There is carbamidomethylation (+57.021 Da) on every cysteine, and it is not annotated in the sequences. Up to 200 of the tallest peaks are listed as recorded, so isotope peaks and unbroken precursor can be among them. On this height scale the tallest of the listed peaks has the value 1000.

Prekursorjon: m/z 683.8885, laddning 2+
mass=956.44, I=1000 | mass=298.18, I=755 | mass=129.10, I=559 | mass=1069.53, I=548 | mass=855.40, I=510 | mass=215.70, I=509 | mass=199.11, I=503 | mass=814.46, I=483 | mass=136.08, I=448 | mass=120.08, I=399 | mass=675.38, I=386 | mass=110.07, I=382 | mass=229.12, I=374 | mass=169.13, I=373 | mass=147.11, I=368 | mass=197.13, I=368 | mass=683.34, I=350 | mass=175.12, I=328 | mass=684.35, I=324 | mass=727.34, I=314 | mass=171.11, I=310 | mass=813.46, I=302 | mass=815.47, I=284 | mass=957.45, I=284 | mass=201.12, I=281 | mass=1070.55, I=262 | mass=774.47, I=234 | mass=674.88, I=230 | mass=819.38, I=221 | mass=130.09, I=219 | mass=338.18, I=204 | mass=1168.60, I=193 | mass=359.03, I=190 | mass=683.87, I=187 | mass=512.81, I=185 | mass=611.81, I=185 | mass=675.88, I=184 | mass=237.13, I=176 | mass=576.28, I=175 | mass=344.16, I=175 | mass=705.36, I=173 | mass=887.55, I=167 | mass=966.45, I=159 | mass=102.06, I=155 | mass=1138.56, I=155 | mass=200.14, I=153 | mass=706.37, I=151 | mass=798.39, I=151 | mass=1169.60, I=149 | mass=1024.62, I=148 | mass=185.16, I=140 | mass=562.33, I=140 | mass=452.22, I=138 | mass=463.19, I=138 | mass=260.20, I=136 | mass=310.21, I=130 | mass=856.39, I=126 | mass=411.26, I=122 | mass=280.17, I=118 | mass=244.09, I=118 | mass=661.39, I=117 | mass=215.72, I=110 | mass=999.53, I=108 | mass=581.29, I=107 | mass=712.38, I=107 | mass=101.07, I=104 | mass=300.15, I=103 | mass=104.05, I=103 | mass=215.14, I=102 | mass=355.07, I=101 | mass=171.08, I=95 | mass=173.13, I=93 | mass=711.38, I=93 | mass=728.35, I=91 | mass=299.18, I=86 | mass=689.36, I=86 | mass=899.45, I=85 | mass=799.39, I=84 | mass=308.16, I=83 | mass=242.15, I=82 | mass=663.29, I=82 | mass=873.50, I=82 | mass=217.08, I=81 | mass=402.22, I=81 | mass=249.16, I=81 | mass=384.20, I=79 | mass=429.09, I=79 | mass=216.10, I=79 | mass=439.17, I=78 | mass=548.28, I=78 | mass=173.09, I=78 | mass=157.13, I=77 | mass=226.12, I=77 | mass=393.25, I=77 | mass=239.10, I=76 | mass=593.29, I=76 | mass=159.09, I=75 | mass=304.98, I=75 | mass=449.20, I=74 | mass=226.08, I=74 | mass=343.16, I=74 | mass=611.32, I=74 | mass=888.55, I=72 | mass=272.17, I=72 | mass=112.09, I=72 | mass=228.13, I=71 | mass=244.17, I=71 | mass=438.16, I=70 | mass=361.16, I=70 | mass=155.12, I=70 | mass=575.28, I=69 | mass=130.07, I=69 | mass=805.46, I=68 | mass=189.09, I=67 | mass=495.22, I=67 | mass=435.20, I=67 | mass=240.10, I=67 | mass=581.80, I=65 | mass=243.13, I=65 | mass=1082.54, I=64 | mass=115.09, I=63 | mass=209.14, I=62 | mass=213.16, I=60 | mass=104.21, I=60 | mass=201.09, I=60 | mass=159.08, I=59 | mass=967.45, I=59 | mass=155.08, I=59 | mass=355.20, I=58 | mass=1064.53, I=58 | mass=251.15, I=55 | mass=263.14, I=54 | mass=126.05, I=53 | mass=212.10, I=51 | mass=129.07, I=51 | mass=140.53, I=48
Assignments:
147.11 y(1) +K
260.20 y(2) +L
661.39 y(6)
774.47 y(7) +L
887.55 y(8) +L
1024.62 y(9) +H
512.81 y(9)²⁺
244.09 b(2) +QD
343.16 b(3) +V
805.46 b(7)
129.10 y(1)-H2O
130.09 y(1)-NH3
226.08 b(2)-H2O
463.19 b(4)-NH3
575.28 b(5)-H2O
576.28 b(5)-NH3
689.36 b(6)-NH3
101.07 a(1)
216.10 a(2)
674.88 parent-H2O²⁺
675.38 parent-NH3²⁺
110.07 Imm-H
675.88 parent-NH3²⁺+i
888.55 y(8)+i
Rank 1: QDVHLLVTNSLK (prob. 99%)
PTMs: none
Formula: C60H103N17O19
Calculated mass: 1365.7616 Da
Bonds covered: 8 of 11

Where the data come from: Digestion: trypsin. Data were collected with HCD fragmentation on Q Exactive HF-X.